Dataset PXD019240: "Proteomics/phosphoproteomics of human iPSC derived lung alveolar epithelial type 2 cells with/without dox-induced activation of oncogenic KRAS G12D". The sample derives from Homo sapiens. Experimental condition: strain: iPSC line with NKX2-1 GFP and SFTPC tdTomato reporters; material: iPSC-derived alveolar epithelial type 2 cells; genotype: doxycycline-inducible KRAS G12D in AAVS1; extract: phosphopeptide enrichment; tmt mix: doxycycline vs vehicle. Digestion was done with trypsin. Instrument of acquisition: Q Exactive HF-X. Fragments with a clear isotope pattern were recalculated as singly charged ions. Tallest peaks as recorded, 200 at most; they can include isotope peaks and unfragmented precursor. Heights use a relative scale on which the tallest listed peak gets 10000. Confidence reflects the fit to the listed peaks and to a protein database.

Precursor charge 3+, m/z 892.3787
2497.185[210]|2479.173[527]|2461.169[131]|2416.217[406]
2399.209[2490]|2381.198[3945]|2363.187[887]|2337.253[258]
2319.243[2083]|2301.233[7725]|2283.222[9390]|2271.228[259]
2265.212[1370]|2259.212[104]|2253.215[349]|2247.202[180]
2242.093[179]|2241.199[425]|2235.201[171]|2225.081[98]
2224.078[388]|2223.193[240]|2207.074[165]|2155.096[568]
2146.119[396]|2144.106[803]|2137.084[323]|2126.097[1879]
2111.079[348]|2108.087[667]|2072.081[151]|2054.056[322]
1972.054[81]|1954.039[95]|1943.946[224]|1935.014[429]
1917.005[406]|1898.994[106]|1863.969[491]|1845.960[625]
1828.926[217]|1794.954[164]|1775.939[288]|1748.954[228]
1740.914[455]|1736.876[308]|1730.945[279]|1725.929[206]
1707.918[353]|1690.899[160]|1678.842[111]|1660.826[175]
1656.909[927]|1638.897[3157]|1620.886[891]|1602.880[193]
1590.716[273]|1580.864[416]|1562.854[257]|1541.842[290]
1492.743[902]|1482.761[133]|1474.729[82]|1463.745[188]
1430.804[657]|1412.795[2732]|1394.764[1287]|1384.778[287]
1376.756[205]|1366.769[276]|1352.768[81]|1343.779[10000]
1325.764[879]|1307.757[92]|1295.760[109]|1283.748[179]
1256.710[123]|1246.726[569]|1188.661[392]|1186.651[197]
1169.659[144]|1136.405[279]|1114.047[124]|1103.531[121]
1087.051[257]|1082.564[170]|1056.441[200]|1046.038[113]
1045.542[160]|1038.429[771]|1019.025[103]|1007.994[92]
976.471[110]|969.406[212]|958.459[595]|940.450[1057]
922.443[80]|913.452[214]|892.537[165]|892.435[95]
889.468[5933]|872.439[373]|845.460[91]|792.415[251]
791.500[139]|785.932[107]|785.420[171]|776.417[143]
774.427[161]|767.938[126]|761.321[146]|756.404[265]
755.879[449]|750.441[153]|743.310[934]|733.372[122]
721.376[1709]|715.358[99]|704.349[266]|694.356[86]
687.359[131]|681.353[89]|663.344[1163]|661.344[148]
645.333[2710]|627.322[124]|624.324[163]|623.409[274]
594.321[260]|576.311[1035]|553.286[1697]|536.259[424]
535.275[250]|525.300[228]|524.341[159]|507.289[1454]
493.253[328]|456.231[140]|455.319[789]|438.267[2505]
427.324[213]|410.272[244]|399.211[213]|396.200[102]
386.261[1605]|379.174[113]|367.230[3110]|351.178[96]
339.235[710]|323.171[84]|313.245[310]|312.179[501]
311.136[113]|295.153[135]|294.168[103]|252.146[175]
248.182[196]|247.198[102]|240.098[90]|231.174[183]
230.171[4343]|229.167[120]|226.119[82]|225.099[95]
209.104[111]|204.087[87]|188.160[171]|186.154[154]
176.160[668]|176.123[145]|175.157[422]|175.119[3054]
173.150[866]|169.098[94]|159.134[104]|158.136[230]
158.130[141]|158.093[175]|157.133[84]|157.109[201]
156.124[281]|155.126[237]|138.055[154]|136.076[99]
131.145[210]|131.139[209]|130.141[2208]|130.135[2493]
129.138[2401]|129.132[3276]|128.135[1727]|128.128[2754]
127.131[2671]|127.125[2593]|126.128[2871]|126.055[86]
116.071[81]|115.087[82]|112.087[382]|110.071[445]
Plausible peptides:
  [TMT6plex]-HAS[Phospho]S[Phospho]S[Phospho]PES[Phospho]PK[TMT6plex]PAPAPGSHR	0.90
Modifications: a TMT 6/10/11-plex tag on the N-terminus, phosphorylation on S3, phosphorylation on S4, phosphorylation on S5, phosphorylation on S8 and a TMT 6/10/11-plex tag on K10
Chemical formula: C96[13C]8H169N29[15N]2O43P4
Monoisotopic mass: 2674.1150 Da
Bonds covered: 14 of 18
Protein: Serine/arginine repetitive matrix protein 2 (SRRM2, Q9UQ35)
Position in protein: 433-451
What each peak is: 175.119 is y1, 312.179 is y2, 399.211 is y3, 456.231 is y4, 553.286 is y5, 624.324 is y6, 721.376 is y7, 792.415 is y8, 889.468 is y9, 1246.726 is y10, 1343.779 is y11, 1736.876 is y14, 367.230 is b1, 438.267 is b2, 157.109 is y1-H2O, 158.093 is y1-NH3, 294.168 is y2-H2O, 295.153 is y2-NH3, 535.275 is y5-H2O, 536.259 is y5-NH3, 704.349 is y7-NH3, 872.439 is y9-NH3, 1325.764 is y11-H2O, 1412.795 is y12-H3PO4, 1541.842 is y13-H3PO4, 1638.897 is y14-H3PO4, 507.289 is b3-H3PO4, 339.235 is a1, 410.272 is a2, 226.119 is int(APG), 323.171 is int(PAPG), 379.174 is int(PGSH), 623.409 is int(PK[TMT6plex]PA), 791.500 is int(PK[TMT6plex]PAPA), 110.071 is immonium H, 112.087 is immonium R-NH3, 230.171 is whole tag, 126.128 is tag reporter, 127.125 is tag reporter, 127.131 is tag reporter, 128.128 is tag reporter, 128.135 is tag reporter, 129.132 is tag reporter, 129.138 is tag reporter, 130.135 is tag reporter, 130.141 is tag reporter, 131.139 is tag reporter, 131.145 is tag reporter, 176.123 is y1 isotope, 231.174 is whole tag isotope